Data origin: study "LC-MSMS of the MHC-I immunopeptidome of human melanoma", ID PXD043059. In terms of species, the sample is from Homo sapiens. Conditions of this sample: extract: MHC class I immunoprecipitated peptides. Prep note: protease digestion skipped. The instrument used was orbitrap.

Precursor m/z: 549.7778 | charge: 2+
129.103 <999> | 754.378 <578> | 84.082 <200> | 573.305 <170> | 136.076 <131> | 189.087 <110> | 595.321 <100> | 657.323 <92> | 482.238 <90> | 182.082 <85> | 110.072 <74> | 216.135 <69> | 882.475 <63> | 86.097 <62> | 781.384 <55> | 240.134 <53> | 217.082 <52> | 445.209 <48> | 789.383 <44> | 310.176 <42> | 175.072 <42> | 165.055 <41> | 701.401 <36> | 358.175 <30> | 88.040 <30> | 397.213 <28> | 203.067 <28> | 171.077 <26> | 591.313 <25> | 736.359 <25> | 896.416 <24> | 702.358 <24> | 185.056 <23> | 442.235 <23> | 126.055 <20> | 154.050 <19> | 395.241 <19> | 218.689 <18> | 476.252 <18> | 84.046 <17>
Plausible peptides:
1. SEKPPYSKY [99%]
Modified residues: none
Precursor mass error: +1.6 ppm
Matched intensity: 49%
Bond coverage: 6 of 8
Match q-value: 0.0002
Organism: Homo sapiens
Measured neutral mass: 1097.541 Da
Marked peaks: {"y_6": 754.378, "imm. K-NH3": 84.082, "int PPYSK": 573.305, "imm. Y": 136.076, "a_2": 189.087, "y_5": 657.323, "y_1": 182.082, "y_7": 882.475, "b_2": 217.082, "int PPYS": 445.209, "b_7": 789.383, "y_2": 310.176, "int PPY": 358.175, "y_3": 397.213, "y_6-H2O": 736.359, "b_6": 702.358, "b_4": 442.235, "int PYSK": 476.252, "imm. E-H2O": 84.046}
Probably mixed in: DSDGELGSRY/2 at m/z 549.74, with b_2 203.067, y_4 482.238, y_5 595.321, y_7 781.384, y_8 896.416